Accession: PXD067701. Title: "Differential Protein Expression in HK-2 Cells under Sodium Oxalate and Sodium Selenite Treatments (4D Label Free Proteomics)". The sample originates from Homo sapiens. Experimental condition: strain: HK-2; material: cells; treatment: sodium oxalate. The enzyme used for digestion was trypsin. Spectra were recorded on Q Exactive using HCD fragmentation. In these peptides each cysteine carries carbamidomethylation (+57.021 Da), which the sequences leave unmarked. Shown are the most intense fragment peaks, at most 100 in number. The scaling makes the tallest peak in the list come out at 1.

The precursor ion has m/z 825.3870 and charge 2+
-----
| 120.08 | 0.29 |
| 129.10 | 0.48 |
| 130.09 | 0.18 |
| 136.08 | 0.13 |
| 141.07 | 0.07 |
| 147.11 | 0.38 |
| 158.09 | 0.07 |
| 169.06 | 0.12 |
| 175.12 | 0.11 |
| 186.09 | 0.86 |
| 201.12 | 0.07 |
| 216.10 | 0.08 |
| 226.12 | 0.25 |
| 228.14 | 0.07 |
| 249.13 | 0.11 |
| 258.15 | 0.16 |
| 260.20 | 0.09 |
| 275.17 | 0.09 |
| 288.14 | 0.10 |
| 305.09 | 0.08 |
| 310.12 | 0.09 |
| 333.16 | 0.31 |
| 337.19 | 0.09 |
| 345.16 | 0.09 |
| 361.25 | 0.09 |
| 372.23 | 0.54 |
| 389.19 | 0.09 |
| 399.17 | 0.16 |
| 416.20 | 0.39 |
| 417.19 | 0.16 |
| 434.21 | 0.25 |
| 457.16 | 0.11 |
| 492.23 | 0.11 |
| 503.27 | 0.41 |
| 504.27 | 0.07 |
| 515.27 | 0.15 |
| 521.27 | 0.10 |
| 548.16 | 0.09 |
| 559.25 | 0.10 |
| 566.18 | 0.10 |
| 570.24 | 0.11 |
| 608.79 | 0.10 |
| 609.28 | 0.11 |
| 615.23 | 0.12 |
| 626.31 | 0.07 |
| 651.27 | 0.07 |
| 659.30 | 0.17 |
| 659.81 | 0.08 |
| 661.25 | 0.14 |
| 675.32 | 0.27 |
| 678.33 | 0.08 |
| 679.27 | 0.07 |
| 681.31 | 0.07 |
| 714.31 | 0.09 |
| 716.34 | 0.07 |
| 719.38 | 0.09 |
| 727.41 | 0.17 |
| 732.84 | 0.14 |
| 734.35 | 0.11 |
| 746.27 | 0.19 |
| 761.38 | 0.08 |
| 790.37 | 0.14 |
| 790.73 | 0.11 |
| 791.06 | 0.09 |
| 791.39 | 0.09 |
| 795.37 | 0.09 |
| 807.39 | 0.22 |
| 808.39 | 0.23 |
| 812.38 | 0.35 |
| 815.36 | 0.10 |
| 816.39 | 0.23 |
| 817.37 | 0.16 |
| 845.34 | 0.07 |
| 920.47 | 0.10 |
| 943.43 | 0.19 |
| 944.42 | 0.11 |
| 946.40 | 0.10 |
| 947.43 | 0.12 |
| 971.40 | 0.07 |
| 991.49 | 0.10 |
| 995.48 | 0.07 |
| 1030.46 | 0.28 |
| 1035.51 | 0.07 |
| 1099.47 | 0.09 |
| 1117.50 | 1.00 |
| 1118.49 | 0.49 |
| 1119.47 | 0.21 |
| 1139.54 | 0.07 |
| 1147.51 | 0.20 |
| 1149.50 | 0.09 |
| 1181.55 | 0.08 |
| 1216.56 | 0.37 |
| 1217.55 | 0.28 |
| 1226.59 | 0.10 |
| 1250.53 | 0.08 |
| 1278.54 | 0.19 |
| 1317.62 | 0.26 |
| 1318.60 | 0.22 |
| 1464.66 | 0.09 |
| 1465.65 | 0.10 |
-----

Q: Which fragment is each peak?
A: y(1) +K at 147.11, y(2) +Q at 275.17, y(3) +P at 372.23, y(4) +M at 503.27, y(6) +GD at 675.32, y(7) +H at 812.38, y(9) +SM at 1030.46, y(10) +S at 1117.50, y(10)++ at 559.25, y(11) +V at 1216.56, y(11)++ at 608.79, y(12) +T at 1317.62, y(13)++ +F at 732.84, b(2) +AN at 186.09, b(3) +F at 333.16, b(4) +T at 434.21, b(12) at 1278.54, y(1)-H2O at 129.10, y(1)-NH3 at 130.09, b(2)-NH3 at 169.06, b(4)-H2O at 416.20, b(5)-H2O at 515.27, a(2) at 158.09, int(TV) at 201.12, int(PQ) at 226.12, int(FT) at 249.13, int(HGD) at 310.12, immonium F at 120.08, y(11)++ isotope at 609.28

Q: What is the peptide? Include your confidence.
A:
  ANFTVSSMHGDMPQK 99%

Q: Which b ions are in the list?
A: b2, b3, b4 and b12.

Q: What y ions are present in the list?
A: y1, y2, y3, y4, y6, y7, y9, y10, y11, y12 and y13.

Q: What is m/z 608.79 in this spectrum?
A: Identity of m/z 608.79: y(11)++ - the last 11 residues (VSSMHGDMPQK), charge 2+.